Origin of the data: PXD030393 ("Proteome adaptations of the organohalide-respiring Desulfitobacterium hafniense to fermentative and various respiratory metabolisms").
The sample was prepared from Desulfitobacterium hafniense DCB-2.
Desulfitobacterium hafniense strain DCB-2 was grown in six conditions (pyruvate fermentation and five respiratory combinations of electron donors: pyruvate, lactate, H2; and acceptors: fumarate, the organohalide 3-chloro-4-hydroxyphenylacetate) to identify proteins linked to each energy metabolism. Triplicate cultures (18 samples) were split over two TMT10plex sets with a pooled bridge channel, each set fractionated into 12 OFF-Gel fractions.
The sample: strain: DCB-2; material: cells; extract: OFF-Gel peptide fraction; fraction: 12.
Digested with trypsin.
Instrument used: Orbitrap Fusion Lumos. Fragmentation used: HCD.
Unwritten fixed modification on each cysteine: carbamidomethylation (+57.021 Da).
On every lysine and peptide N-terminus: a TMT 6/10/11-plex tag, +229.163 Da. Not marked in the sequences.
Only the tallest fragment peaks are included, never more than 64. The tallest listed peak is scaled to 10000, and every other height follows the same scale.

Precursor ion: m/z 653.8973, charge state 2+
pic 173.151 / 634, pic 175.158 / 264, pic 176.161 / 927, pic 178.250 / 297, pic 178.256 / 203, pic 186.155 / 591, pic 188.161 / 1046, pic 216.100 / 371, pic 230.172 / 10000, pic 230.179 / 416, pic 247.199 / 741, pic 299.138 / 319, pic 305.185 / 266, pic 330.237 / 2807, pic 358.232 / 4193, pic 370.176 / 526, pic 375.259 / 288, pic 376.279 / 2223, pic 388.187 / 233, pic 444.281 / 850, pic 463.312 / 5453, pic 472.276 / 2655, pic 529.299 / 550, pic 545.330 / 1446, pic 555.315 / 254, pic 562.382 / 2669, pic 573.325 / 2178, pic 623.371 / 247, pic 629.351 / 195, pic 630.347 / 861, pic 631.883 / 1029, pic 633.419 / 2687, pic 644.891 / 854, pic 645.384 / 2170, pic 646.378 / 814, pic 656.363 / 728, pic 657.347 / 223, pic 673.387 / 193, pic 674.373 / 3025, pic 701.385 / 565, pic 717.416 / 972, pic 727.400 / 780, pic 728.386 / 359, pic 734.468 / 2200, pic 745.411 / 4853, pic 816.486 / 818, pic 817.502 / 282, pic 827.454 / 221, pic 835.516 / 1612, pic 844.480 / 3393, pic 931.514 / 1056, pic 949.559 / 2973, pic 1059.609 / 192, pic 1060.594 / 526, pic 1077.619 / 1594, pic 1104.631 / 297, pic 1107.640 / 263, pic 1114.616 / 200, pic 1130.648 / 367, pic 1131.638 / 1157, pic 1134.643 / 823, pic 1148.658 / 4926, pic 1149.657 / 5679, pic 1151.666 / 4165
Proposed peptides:
1. QNTTAVSK (confident, 99%)
Chemical formula: C50[13C]8H101N13[15N]2O18
Calculated mass: 1305.7658 Da
Bond coverage: 7 of 7
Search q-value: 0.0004
Species: Desulfitobacterium hafniense
Observed mass: 1305.780 Da
Assigned peaks:
pic 173.151 / 634 [unassigned], pic 175.158 / 264 [unassigned], pic 176.161 / 927 [unassigned], pic 178.250 / 297 [unassigned], pic 178.256 / 203 [unassigned], pic 186.155 / 591 [unassigned], pic 188.161 / 1046 [unassigned], pic 216.100 / 371 [int NT], pic 230.172 / 10000 [intact tag], pic 230.179 / 416 [unassigned], pic 247.199 / 741 [unassigned], pic 299.138 / 319 [unassigned], pic 305.185 / 266 [unassigned], pic 330.237 / 2807 [a1], pic 358.232 / 4193 [b1], pic 370.176 / 526 [unassigned], pic 375.259 / 288 [unassigned], pic 376.279 / 2223 [y1], pic 388.187 / 233 [int NTTA], pic 444.281 / 850 [a2], pic 463.312 / 5453 [y2], pic 472.276 / 2655 [b2], pic 529.299 / 550 [unassigned], pic 545.330 / 1446 [a3], pic 555.315 / 254 [b3-H2O], pic 562.382 / 2669 [y3], pic 573.325 / 2178 [b3], pic 623.371 / 247 [unassigned], pic 629.351 / 195 [unassigned], pic 630.347 / 861 [unassigned], pic 631.883 / 1029 [unassigned], pic 633.419 / 2687 [y4], pic 644.891 / 854 [precursor-H2O 2+], pic 645.384 / 2170 [precursor-NH3 2+], pic 646.378 / 814 [a4], pic 656.363 / 728 [b4-H2O], pic 657.347 / 223 [b4-NH3], pic 673.387 / 193 [unassigned], pic 674.373 / 3025 [b4], pic 701.385 / 565 [unassigned], pic 717.416 / 972 [a5], pic 727.400 / 780 [b5-H2O], pic 728.386 / 359 [b5-NH3], pic 734.468 / 2200 [y5], pic 745.411 / 4853 [b5], pic 816.486 / 818 [a6], pic 817.502 / 282 [y6-H2O], pic 827.454 / 221 [b6-NH3], pic 835.516 / 1612 [y6], pic 844.480 / 3393 [b6], pic 931.514 / 1056 [b7], pic 949.559 / 2973 [y7], pic 1059.609 / 192 [unassigned], pic 1060.594 / 526 [unassigned], pic 1077.619 / 1594 [unassigned], pic 1104.631 / 297 [unassigned], pic 1107.640 / 263 [unassigned], pic 1114.616 / 200 [unassigned], pic 1130.648 / 367 [unassigned], pic 1131.638 / 1157 [unassigned], pic 1134.643 / 823 [unassigned], pic 1148.658 / 4926 [unassigned], pic 1149.657 / 5679 [unassigned], pic 1151.666 / 4165 [unassigned]